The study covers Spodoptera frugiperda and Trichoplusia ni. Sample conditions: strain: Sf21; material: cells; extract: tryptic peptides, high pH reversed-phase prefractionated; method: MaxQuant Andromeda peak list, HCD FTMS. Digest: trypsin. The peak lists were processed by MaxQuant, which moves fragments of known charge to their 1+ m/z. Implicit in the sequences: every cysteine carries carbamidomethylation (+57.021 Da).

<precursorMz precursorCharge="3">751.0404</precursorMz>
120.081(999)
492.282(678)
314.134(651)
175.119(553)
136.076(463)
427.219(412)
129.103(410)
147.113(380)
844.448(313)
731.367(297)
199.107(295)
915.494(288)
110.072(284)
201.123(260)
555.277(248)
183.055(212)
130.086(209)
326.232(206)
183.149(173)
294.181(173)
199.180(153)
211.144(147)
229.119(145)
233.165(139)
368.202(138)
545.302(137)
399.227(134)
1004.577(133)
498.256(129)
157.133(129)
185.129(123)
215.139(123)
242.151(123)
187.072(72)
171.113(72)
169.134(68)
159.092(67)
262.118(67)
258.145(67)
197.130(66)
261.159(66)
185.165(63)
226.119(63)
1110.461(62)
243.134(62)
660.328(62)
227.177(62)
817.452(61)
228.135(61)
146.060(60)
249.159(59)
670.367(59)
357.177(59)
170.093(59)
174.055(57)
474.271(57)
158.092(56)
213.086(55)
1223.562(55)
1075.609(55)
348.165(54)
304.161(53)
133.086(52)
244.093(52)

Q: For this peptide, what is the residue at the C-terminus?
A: R, that is, arginine.

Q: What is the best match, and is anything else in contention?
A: GM(ox)YLHTEDFLLAIADQLER, 0.95

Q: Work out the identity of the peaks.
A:
175.119 y1
304.161 y2
545.302 y4
660.328 y5
731.367 y6
844.448 y7
915.494 y8
1110.461 b9
1223.562 b10
158.092 y1-NH3
357.177 y6-H2O²⁺
110.072 Imm-H
120.081 Imm-F
136.076 Imm-Y